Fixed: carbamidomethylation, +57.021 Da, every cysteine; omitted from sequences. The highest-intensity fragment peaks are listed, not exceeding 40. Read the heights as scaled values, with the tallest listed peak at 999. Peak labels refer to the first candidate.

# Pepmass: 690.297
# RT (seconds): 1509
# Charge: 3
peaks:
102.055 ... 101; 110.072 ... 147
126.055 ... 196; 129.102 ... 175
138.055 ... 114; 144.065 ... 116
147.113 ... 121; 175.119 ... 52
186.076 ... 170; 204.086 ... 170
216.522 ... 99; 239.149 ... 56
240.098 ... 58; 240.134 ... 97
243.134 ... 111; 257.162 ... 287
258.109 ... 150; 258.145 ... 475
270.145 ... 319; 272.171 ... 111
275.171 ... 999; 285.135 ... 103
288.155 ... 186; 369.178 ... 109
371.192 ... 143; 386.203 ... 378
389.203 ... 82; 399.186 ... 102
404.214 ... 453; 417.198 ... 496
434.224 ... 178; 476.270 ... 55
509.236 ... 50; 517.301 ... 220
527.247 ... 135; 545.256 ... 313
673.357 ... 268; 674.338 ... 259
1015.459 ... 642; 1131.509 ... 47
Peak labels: {"102.055": "E immonium", "110.072": "H immonium", "129.102": "y1-H2O", "147.113": "y1", "285.135": "b2", "1015.459": "y8"}
Leading candidate: HFYSSSESEEEEESHKK
Assignment confidence: 60%
Close rivals: anything else - 40%
Neutral mass: 2067.869 Da

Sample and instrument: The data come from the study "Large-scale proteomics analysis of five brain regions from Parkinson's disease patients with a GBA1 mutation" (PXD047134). organism=Homo sapiens. Experimental condition: material: brain tissue; clinical group: idiopathic Parkinson's disease. The enzyme used for digestion was trypsin. For these measurements the instrument was Q Exactive HF and fragmentation was done by HCD.